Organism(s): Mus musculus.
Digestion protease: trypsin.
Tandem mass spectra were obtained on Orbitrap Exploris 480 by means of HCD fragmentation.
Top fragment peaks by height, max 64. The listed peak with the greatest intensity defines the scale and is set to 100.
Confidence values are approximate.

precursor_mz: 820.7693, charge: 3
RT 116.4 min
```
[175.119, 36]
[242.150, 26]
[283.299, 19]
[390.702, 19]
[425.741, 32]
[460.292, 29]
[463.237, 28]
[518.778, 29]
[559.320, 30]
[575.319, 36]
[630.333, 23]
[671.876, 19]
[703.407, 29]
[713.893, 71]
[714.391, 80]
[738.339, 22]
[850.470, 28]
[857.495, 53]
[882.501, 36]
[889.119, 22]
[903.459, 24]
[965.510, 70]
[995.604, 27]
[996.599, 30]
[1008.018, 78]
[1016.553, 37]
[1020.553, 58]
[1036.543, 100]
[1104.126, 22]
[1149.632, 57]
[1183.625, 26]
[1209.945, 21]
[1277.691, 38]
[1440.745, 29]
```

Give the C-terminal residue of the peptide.
Arginine (R).

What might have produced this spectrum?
{"FGIKPSINYYQLADFKDALTR": "99%"}

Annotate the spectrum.
175.119 y1, 242.150 internal QL, 425.741 y7++, 460.292 y4, 518.778 y9++, 575.319 y5, 630.333 y11-H2O++, 703.407 y6, 850.470 y7, 857.495 b8, 965.510 y8, 1008.018 y17++, 1020.553 b9, 1036.543 y9, 1149.632 y10, 1183.625 b10, 1277.691 y11, 1440.745 y12

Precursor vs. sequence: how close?
A theoretical m/z of 820.7689 puts the error at +0.5 ppm.

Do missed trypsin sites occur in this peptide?
The count is 1, after K16.

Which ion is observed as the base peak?
At m/z 1036.543 the ion is y9, which denotes the last 9 residues (ADFKDALTR), charge 1+.